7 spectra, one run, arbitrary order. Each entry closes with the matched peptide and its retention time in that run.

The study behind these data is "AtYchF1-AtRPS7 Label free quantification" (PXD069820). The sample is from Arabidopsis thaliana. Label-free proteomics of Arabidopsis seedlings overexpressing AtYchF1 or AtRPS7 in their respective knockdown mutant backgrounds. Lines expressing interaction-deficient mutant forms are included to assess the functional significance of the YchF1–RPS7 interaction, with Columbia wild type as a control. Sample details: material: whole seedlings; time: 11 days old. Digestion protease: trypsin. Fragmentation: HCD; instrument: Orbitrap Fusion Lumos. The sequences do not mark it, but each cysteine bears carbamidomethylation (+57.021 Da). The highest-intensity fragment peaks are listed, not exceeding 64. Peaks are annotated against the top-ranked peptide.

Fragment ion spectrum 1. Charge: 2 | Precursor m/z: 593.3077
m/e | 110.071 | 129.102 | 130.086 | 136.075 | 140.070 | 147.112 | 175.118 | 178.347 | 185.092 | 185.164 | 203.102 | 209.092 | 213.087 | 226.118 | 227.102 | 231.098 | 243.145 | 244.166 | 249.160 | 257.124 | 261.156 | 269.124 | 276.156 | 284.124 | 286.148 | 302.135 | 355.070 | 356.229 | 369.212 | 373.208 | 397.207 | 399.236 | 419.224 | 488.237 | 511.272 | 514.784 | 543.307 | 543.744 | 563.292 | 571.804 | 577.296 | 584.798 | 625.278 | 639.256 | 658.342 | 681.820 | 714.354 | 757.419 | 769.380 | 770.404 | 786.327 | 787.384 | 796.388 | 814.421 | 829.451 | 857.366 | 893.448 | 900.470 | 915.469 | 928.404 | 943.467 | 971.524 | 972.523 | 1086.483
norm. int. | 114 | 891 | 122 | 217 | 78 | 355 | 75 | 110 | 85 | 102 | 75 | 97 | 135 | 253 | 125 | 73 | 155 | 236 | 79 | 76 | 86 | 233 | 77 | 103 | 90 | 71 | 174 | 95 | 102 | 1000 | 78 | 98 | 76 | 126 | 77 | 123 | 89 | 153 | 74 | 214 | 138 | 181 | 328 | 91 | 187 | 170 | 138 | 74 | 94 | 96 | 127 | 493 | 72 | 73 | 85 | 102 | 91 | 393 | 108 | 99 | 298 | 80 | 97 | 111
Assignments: 147.112 -> y1 +K | 276.156 -> y2 +E | 373.208 -> y3 +P | 488.237 -> y4 +D | 658.342 -> y6 +AV | 787.384 -> y7 +E | 900.470 -> y8 +I | 286.148 -> b2 +ER | 399.236 -> b3 +I | 129.102 -> y1-H2O | 130.086 -> y1-NH3 | 769.380 -> y7-H2O | 269.124 -> b2-NH3 | 796.388 -> b7-NH3 | 584.798 -> precursor-NH3²⁺
Peptide call: ERIEAVDPEK (secure, 99%)
Another precursor seems to contribute: ETALLYDEQHSAASNK, charge 3, m/z 592.95; its peaks: 231.098 -> b2 | 261.156 -> y2 | 302.135 -> b3 | 419.224 -> y4 | 577.296 -> y6 | 714.354 -> y7 | 1086.483 -> y10
Eluted at 19.4 min

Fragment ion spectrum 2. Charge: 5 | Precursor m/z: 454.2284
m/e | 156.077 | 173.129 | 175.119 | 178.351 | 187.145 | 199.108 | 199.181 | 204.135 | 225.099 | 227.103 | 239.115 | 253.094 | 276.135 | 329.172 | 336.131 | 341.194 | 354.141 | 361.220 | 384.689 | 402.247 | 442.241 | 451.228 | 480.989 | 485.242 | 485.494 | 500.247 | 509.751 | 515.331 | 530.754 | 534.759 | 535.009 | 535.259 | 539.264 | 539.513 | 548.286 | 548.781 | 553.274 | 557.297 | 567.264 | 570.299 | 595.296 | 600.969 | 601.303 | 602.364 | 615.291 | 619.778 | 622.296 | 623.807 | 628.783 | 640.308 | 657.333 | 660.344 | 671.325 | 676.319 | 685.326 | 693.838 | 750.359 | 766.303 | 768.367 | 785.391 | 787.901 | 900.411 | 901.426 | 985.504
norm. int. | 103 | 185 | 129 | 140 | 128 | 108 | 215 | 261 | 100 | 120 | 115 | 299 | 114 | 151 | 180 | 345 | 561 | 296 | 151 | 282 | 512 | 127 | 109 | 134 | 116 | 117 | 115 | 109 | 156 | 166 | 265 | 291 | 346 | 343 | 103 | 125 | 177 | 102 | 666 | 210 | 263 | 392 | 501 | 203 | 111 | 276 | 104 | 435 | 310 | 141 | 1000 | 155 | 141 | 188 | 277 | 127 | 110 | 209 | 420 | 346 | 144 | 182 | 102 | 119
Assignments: 204.135 -> y2 +GK | 341.194 -> y3 +H | 442.241 -> y4 +T | 570.299 -> y5 +Q | 657.333 -> y6 +S | 329.172 -> y6²⁺ | 785.391 -> y7 +Q | 985.504 -> y9 +SL | 787.901 -> y14²⁺ | 600.969 -> y16³⁺ +PE | 685.326 -> b12²⁺ | 553.274 -> y5-NH3 | 640.308 -> y6-NH3 | 768.367 -> y7-NH3 | 384.689 -> y7-NH3²⁺ | 548.286 -> y10-H2O²⁺ | 676.319 -> b12-H2O²⁺ | 187.145 -> a2 | 336.131 -> int(TDH-H2O) | 354.141 -> int(TDH) | 601.303 -> y16³⁺ 13C
Peptide call: ITDHPEADKFQSLQSQTHGK (secure, 99%)
Another precursor seems to contribute: KGQDAEQSLLNR, charge 3, m/z 453.57; its peaks: 175.119 -> y1 | 402.247 -> y3 | 500.247 -> b5 | 515.331 -> y4 | 602.364 -> y5
Eluted at 16.8 min

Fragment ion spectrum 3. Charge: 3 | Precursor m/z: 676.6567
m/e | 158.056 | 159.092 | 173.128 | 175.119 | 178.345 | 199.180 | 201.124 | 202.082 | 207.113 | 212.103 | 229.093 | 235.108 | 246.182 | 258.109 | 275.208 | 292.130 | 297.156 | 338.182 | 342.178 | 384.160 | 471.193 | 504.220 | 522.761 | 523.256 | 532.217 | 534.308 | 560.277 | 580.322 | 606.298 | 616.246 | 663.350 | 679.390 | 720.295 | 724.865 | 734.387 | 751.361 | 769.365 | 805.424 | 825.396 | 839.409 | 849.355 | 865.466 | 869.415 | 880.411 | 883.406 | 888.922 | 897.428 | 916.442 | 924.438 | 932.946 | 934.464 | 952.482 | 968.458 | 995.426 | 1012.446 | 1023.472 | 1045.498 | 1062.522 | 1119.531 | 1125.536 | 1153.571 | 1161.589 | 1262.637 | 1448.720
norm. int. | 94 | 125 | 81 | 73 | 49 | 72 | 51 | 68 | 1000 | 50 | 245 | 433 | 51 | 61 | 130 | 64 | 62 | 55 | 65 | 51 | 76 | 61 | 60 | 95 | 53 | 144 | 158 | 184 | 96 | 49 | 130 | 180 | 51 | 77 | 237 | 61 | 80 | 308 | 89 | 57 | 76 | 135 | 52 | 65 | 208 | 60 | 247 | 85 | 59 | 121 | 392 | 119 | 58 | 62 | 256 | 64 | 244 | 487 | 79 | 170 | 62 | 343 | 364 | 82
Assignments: 275.208 -> y2 +KK | 534.308 -> y4 +CV | 663.350 -> y5 +E | 734.387 -> y6 +A | 805.424 -> y7 +A | 934.464 -> y8 +E | 1062.522 -> y9 +Q | 1161.589 -> y10 +V | 1262.637 -> y11 +T | 1448.720 -> y12 +W | 724.865 -> y12²⁺ | 825.396 -> y14²⁺ +SN | 897.428 -> y16²⁺ +GS | 932.946 -> y17²⁺ +A | 235.108 -> b2 +YA | 292.130 -> b3 +G | 1045.498 -> y9-NH3 | 522.761 -> y9-H2O²⁺ | 523.256 -> y9-NH3²⁺ | 888.922 -> y16-NH3²⁺ | 924.438 -> y17-NH3²⁺ | 849.355 -> b8-H2O | 207.113 -> a2 | 173.128 -> int(TV-CO) | 201.124 -> int(TV) | 202.082 -> int(SN) | 258.109 -> int(QE) | 159.092 -> Imm-W
Peptide call: YAGSSNWTVQEAAECVKK (secure, 99%)
Eluted at 28.4 min

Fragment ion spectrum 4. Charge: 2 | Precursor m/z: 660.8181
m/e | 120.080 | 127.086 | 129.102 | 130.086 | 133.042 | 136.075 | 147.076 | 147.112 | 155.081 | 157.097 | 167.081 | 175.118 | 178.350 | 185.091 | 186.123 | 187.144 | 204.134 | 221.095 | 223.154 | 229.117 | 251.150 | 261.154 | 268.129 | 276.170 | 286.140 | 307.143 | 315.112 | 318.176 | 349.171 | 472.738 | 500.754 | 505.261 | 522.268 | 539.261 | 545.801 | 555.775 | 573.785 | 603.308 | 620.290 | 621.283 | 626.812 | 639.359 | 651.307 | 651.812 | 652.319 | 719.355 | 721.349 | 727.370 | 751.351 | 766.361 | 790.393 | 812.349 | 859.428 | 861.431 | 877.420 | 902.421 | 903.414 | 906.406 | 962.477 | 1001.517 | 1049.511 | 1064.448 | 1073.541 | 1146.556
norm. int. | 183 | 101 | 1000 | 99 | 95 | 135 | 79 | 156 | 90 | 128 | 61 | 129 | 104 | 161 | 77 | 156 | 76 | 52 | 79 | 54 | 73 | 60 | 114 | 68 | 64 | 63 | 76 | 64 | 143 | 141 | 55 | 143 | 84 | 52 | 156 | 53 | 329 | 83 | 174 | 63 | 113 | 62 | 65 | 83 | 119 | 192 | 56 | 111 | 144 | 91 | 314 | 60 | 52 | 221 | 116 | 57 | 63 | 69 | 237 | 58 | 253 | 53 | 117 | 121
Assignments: 147.112 -> y1 +K | 349.171 -> y3 +SD | 505.261 -> y5 +GV | 620.290 -> y6 +D | 719.355 -> y7 +V | 790.393 -> y8 +A | 861.431 -> y9 +A | 962.477 -> y10 +T | 1049.511 -> y11 +S | 1146.556 -> y12 +P | 573.785 -> y12²⁺ | 129.102 -> y1-H2O | 130.086 -> y1-NH3 | 472.738 -> y10-H2O²⁺ | 147.076 -> a2 | 651.812 -> precursor-H2O²⁺ | 268.129 -> int(PST-H2O) | 286.140 -> int(PST) | 652.319 -> precursor-H2O²⁺ 13C
Peptide call: SSPSTAAVDGVSDK (secure, 99%)
Another precursor seems to contribute: FKGPCVSTHNCANVCHNEGFGGGK, charge 4, m/z 659.29; its peaks: 204.134 -> y2 | 261.154 -> y3 | 276.170 -> b2 | 318.176 -> y4 | 522.268 -> y6 | 651.307 -> y7 | 877.420 -> b8
Eluted at 16.6 min

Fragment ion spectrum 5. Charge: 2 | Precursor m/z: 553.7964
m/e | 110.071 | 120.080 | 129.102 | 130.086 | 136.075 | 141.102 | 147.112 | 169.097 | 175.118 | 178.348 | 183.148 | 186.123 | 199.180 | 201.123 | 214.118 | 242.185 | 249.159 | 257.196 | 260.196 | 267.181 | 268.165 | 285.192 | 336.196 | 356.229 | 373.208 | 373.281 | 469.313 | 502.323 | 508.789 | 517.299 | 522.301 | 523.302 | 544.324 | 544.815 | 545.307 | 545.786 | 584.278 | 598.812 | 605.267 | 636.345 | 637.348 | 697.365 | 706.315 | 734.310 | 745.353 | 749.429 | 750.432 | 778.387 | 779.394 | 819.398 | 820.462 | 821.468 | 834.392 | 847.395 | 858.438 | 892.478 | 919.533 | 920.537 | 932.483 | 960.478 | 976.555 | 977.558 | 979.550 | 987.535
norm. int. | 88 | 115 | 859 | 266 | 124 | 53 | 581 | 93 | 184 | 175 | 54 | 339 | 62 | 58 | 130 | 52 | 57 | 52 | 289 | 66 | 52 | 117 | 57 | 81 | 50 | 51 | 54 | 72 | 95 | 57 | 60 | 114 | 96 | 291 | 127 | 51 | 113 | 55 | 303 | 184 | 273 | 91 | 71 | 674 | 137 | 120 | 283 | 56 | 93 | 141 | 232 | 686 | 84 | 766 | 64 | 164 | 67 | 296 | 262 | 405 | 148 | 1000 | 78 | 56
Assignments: 147.112 -> y1 +K | 260.196 -> y2 +L | 373.281 -> y3 +L | 502.323 -> y4 +E | 605.267 -> b5 | 734.310 -> b6 +E | 847.395 -> b7 +L | 960.478 -> b8 +L | 129.102 -> y1-H2O | 130.086 -> y1-NH3 | 242.185 -> y2-H2O | 706.315 -> a6 | 819.398 -> a7 | 932.483 -> a8 | 120.080 -> Imm-F
Peptide call: REFGDELLK (probable, 95%)
Another precursor seems to contribute: KGVAINFVTR, charge 2, m/z 552.83; its peaks: 175.118 -> y1 | 186.123 -> b2 | 285.192 -> b3 | 356.229 -> b4 | 469.313 -> b5 | 522.301 -> y4 | 636.345 -> y5 | 749.429 -> y6 | 820.462 -> y7 | 919.533 -> y8 | 976.555 -> y9
Eluted at 24.6 min

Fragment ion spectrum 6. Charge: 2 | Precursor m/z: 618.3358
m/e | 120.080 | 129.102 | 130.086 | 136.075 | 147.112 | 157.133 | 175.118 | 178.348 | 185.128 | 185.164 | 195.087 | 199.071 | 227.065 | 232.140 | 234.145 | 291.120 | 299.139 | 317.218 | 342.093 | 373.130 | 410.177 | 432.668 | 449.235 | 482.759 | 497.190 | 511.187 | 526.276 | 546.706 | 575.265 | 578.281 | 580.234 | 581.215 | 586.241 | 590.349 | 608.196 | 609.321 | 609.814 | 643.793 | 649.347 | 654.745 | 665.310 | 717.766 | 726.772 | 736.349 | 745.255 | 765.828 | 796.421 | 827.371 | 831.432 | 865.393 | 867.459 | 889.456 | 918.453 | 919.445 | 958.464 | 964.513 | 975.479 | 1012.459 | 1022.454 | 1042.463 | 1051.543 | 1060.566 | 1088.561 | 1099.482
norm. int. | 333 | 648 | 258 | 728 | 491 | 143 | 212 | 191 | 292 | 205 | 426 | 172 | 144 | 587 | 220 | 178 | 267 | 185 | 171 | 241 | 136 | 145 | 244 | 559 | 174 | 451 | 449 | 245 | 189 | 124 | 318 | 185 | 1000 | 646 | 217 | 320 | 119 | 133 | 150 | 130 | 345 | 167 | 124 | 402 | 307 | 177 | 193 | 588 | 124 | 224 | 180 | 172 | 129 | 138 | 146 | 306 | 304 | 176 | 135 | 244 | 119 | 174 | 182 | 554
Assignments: 147.112 -> y1 +K | 649.347 -> y6 | 796.421 -> y7 +F | 867.459 -> y8 +A | 964.513 -> y9 +P | 482.759 -> y9²⁺ | 1051.543 -> y10 +S | 526.276 -> y10²⁺ | 185.128 -> b2 +LA | 129.102 -> y1-H2O | 130.086 -> y1-NH3 | 157.133 -> a2 | 120.080 -> Imm-F
Peptide call: LASPAFSEASKK (secure, 99%)
Eluted at 16.4 min

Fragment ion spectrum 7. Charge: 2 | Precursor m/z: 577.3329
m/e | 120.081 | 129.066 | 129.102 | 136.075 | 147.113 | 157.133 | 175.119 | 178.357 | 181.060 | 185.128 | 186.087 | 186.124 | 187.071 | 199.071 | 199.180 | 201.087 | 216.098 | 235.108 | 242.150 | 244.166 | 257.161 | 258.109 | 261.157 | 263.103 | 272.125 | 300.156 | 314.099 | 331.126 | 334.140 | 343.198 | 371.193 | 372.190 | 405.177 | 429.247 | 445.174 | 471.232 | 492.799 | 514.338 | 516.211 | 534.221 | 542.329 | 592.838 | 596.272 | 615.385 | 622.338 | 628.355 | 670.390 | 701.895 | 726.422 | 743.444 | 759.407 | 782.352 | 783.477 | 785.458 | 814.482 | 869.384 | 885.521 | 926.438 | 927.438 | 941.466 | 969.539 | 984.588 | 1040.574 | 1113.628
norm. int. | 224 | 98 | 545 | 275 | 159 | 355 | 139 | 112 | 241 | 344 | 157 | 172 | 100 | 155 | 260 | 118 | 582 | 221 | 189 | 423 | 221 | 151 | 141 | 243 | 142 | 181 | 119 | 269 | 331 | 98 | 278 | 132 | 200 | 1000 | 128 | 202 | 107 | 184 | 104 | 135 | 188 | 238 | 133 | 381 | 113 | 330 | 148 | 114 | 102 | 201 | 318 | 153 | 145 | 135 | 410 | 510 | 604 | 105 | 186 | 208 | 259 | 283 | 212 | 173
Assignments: 147.113 -> y1 +K | 261.157 -> y2 +N | 429.247 -> y4 +PA | 542.329 -> y5 +I | 670.390 -> y6 +Q | 783.477 -> y7 +I | 969.539 -> y9 +GE | 1040.574 -> y10 +A | 185.128 -> b2 +IA | 242.150 -> b3 +G | 371.193 -> b4 +E | 129.102 -> y1-H2O | 157.133 -> a2 | 343.198 -> a4 | 258.109 -> int(AGE) | 300.156 -> int(GEI)
Peptide call: IAGEIQIPANK (secure, 99%)
Another precursor seems to contribute: SQDFAAEVAAQTAAKPK, charge 3, m/z 578.30; its peaks: 216.098 -> b2 | 244.166 -> y2 | 331.126 -> b3 | 514.338 -> y5 | 615.385 -> y6 | 743.444 -> y7 | 814.482 -> y8 | 885.521 -> y9 | 984.588 -> y10 | 1113.628 -> y11
Eluted at 27.5 min